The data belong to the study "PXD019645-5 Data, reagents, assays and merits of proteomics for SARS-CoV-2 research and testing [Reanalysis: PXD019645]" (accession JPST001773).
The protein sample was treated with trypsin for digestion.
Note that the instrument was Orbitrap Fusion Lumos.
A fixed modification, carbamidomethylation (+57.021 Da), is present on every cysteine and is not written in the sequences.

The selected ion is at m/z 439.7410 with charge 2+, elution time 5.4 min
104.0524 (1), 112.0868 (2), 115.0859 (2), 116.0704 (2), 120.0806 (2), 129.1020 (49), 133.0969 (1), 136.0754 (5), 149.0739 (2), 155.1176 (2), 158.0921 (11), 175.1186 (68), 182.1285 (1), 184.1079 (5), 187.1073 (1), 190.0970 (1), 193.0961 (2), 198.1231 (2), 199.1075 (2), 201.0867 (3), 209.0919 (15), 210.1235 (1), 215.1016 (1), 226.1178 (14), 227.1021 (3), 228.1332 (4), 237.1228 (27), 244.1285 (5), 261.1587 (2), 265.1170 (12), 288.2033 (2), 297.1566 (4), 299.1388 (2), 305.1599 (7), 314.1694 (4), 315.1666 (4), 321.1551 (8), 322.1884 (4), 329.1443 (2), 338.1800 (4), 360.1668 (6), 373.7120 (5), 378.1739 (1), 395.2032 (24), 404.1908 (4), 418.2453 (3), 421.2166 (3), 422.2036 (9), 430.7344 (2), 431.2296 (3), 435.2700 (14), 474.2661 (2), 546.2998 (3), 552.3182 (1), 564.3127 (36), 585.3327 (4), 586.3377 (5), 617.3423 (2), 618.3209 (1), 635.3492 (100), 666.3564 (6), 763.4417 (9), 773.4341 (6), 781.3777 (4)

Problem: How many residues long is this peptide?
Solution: 7 residues in total.

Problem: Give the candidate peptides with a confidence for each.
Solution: DKAELFR 99%

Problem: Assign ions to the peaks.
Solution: 112.0868 immonium R-NH3, 120.0806 immonium F, 158.0921 y1-NH3, 175.1186 y1, 201.0867 internal AE, 226.1178 b2-H2O, 227.1021 b2-NH3, 244.1285 b2, 261.1587 internal LF, 297.1566 b3-H2O, 305.1599 y2-NH3, 314.1694 internal AEL, 315.1666 b3, 322.1884 y2, 373.7120 y6-NH3²⁺, 418.2453 y3-NH3, 430.7344 parent-H2O²⁺, 431.2296 parent-NH3²⁺, 435.2700 y3, 546.2998 y4-H2O, 564.3127 y4, 617.3423 y5-H2O, 618.3209 y5-NH3, 635.3492 y5, 763.4417 y6

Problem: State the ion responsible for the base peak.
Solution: m/z 635.3492 = y5; the last 5 residues (AELFR), charge 1+.

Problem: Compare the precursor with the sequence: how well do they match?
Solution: The theoretical value, m/z 439.7402, yields a relative error of +1.9 ppm.

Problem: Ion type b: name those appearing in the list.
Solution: b2 and b3.

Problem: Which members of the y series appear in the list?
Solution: y1, y2, y3, y4, y5 and y6.